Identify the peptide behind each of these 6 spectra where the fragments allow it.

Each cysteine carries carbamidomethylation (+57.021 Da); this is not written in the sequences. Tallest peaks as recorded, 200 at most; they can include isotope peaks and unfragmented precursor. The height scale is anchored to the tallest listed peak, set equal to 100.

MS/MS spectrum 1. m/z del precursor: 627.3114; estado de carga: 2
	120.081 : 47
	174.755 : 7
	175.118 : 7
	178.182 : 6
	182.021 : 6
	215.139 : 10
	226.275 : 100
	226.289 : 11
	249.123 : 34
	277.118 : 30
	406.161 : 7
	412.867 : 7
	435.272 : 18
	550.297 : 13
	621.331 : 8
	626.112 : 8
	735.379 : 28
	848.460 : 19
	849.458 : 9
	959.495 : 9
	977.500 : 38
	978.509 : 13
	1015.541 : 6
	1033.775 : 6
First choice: EFEEYGPVKR (0.60)
Fragment annotation: 175.118: y1, 848.460: y7, 977.500: y8, 277.118: b2, 406.161: b3, 959.495: y8-18, 249.123: a2, 120.081: imm. F, 849.458: y7 isotope, 978.509: y8 isotope

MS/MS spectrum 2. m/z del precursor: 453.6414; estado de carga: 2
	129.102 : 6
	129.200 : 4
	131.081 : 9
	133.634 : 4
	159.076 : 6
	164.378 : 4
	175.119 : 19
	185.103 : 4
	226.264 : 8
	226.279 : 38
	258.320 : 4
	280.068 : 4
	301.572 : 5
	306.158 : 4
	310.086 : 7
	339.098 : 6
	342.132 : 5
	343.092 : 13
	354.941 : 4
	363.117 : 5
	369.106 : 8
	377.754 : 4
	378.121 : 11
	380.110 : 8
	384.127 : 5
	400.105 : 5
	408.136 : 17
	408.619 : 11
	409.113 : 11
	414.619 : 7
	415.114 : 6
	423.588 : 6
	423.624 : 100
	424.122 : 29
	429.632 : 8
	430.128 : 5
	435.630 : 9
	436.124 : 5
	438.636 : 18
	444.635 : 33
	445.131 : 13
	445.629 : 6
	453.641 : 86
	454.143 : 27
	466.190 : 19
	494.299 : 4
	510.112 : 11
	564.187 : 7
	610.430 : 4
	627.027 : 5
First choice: not identified

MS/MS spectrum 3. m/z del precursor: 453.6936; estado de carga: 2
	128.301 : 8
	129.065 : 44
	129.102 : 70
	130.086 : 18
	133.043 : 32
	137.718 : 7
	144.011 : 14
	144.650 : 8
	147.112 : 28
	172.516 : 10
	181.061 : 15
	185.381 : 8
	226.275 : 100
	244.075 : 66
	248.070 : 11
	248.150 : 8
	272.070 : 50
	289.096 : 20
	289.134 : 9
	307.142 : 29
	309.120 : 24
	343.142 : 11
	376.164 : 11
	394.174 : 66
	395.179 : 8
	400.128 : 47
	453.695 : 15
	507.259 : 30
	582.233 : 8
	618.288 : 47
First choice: none found

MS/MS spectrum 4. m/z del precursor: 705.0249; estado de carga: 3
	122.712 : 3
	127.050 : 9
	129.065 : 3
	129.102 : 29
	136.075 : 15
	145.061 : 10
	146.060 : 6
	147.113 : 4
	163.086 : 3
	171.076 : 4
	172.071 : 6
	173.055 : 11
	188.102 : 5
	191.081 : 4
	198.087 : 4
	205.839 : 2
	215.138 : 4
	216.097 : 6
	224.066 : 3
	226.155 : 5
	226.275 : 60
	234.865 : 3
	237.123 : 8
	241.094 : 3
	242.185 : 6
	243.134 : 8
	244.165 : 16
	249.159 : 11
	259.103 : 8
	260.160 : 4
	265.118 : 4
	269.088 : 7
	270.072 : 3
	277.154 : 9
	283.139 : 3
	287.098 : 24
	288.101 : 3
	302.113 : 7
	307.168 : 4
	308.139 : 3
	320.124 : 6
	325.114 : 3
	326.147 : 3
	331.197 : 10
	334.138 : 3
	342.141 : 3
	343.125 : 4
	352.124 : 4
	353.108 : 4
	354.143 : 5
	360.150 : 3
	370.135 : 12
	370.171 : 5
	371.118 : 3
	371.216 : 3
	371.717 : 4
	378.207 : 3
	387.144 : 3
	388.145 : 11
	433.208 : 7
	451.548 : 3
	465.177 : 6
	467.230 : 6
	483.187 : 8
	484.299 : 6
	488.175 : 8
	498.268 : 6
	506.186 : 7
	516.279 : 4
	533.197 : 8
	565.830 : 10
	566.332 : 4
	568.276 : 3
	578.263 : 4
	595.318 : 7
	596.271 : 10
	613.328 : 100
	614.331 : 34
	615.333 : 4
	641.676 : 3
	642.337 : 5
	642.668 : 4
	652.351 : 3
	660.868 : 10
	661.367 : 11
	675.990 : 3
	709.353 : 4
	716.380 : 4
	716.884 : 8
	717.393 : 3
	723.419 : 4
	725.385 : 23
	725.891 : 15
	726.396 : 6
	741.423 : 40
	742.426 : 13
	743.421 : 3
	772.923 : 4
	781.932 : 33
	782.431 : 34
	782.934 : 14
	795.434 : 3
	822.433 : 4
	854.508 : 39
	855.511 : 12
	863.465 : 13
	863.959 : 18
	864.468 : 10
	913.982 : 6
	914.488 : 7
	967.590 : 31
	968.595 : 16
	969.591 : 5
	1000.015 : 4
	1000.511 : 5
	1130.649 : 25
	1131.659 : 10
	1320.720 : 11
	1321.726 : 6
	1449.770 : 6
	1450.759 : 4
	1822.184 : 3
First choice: no peptide assigned

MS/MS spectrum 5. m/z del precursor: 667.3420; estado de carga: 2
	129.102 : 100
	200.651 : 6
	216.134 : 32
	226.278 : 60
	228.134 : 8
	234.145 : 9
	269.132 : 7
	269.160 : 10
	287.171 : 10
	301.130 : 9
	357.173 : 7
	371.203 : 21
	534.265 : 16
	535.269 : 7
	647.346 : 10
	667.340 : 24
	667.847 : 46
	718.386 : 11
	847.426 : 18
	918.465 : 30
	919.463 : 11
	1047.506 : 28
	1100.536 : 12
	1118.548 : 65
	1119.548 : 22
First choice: KGTEVDIEDISK (0.70)
Fragment annotation: 234.145: y2, 918.465: y8, 1047.506: y9, 287.171: b3, 1100.536: b10, 129.102: y1-18, 216.134: y2-18, 269.160: b3-18, 667.340: parent^2, 919.463: y8 isotope

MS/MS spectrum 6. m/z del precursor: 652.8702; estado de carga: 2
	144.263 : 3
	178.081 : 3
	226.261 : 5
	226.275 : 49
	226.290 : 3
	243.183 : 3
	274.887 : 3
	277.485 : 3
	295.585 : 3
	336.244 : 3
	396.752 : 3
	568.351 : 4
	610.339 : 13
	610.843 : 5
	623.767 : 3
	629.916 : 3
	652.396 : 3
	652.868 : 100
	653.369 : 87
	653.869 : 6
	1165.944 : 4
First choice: unassigned

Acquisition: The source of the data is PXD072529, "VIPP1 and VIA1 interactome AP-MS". Organisms in this study: Synechocystis sp. PCC 6803 and Chlamydomonas reinhardtii. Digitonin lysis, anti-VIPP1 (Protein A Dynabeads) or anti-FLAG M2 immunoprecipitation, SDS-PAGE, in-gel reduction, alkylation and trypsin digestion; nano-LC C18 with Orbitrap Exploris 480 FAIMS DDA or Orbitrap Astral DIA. Conditions of this sample: extract: co-immunoprecipitation eluate, in-gel trypsin digest. Peptides were generated by digestion with trypsin. Fragmentation was carried out by HCD.